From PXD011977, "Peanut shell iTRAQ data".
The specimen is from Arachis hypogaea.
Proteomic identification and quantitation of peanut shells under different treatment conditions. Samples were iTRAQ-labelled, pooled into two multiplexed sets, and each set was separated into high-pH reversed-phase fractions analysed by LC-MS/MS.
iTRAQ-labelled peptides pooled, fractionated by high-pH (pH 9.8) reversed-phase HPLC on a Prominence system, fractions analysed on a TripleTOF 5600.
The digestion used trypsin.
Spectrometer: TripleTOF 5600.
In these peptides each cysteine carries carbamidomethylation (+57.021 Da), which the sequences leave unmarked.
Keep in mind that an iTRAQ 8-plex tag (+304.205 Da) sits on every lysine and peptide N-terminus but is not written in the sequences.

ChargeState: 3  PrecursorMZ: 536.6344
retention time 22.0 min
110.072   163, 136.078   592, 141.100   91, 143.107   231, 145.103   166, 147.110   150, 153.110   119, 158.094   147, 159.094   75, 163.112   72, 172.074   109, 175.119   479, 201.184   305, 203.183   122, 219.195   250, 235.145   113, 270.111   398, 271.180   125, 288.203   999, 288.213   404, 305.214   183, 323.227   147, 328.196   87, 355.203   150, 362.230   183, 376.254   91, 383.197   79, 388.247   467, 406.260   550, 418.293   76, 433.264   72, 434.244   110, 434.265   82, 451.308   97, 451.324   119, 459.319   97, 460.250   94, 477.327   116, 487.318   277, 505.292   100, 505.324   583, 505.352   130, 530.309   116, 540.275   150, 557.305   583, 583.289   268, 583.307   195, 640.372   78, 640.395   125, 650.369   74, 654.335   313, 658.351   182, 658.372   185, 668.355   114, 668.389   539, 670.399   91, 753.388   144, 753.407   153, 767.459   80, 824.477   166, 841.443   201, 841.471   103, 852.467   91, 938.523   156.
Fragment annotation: 136.078 Imm-Y; 158.094 y1-NH3; 175.119 y1; 271.180 y2-NH3; 288.203 y2; 305.214 whole tag; 406.260 b1; 460.250 y4; 477.327 a2; 487.318 b2-H2O; 505.324 b2; 540.275 y5-NH3; 557.305 y5; 640.395 a3; 668.389 b3; 767.459 b4; 824.477 b5; 841.443 y8; 938.523 b6
Suggested sequence: TVYVGNLPGDIR (prob. 99%)
Elemental formula: C65[13C]7H118N19[15N]O21
Error: -10.7 ppm
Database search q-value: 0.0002
Precursor neutral mass: 1606.881 Da
Order not fixed by the main ion series: G9-D10